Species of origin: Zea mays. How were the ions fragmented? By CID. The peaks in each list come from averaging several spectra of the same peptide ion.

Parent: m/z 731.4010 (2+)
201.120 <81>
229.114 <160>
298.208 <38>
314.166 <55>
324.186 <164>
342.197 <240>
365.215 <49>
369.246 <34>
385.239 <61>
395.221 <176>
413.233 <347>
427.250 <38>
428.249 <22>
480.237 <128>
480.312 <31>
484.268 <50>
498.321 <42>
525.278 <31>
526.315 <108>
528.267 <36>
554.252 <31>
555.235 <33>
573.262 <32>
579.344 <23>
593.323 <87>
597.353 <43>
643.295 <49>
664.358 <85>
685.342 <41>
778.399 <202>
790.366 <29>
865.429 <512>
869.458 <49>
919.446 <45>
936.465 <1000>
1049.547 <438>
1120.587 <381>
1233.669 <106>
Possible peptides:
1) EVIAIASNALDAFK | 99%
Molecular formula: C66H108N16O21
Peak assignments: 201.12 [a2], 229.11 [b2], 298.21 [IAI internal], 324.19 [b3-18], 342.20 [b3], 365.22 [y3], 369.25 [IAIA internal], 385.24 [a4], 395.22 [b4-18], 413.23 [b4], 480.24 [y4], 498.32 [a5], 525.28 [y10^2+], 526.32 [b5], 579.34 [b6-18], 593.32 [y5], 597.35 [b6], 664.36 [y6], 778.40 [y7], 865.43 [y8], 869.46 [b9], 919.45 [y9-17], 936.47 [y9], 1049.55 [y10], 1120.59 [y11], 1233.67 [y12]